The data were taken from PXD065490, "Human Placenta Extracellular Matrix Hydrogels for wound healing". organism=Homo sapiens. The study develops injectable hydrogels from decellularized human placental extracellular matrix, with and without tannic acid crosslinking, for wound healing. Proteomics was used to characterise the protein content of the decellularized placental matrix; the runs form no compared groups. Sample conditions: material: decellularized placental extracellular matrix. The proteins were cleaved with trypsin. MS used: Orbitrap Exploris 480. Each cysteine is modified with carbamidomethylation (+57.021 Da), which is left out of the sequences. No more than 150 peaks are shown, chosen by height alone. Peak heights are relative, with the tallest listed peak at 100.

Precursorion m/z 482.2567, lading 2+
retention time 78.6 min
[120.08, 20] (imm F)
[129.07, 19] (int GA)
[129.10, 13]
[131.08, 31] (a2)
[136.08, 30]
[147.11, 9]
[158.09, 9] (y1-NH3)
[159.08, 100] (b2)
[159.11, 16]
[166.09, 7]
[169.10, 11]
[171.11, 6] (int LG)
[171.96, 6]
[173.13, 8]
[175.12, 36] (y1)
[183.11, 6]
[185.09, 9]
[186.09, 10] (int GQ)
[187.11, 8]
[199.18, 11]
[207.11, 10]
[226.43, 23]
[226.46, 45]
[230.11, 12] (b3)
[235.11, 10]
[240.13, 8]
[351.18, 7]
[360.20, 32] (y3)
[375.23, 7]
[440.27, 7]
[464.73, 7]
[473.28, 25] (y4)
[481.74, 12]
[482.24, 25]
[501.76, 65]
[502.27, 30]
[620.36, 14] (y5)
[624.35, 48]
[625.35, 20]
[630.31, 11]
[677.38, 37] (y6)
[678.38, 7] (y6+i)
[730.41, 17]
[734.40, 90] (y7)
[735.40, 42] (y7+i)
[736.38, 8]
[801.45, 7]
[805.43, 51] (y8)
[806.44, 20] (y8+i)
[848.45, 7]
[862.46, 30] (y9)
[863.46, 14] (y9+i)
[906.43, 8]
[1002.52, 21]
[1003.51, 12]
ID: TGAGGFLGQR (strong)
Modified residues: none
Formula: C41H66N14O13
Theoretical neutral mass: 962.4934 Da
Bond coverage: 8 of 9
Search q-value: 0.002
Protein match: 3 beta-hydroxysteroid dehydrogenase/Delta 5-->4-isomerase type 1 (HSD3B1, P14060)
Neutral mass: 962.499 Da
Order not fixed by the main ion series: G8-Q9